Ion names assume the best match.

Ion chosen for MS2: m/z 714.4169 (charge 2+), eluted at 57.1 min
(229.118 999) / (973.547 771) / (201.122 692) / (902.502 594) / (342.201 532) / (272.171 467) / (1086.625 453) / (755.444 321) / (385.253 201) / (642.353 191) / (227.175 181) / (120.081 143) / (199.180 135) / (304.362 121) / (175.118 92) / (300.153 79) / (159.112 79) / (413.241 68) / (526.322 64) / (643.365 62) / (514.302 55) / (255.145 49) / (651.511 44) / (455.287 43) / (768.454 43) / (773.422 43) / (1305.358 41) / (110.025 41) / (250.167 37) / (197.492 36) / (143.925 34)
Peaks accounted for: 175.12 [y1]; 272.17 [y2]; 385.25 [y3]; 514.30 [y4]; 642.35 [y5]; 755.44 [y6]; 902.50 [y7]; 973.55 [y8]; 1086.63 [y9]; 229.12 [b2]; 342.20 [b3]; 455.29 [b4]; 526.32 [b5]; 255.15 [y2-NH3]; 768.45 [b7-H2O]; 201.12 [a2]; 199.18 [internal LI-CO]; 227.18 [internal LI]; 120.08 [Imm-F]
First choice: DLILAFLQELPR
Confidence: confident
Modifications: none | Molecular formula: C67H110N16O18 | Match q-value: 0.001 | Source protein: Uncharacterized protein (PCOR1329_LOCUS31574, A0ABN9SQ71) | Neutral mass: 1426.819 Da | Stretches of unproven order: D1-L2

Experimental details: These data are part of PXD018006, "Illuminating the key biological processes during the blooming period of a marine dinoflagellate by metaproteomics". The analysed material came from Prorocentrum donghaiense. The sample: material: cells (field phytoplankton); setting: coastal sea, dinoflagellate bloom area; extract: tryptic peptides, high-pH reversed-phase fraction. Proteins were cut into peptides with trypsin. Instrument used: Q Exactive HF. Fragmentation used: HCD.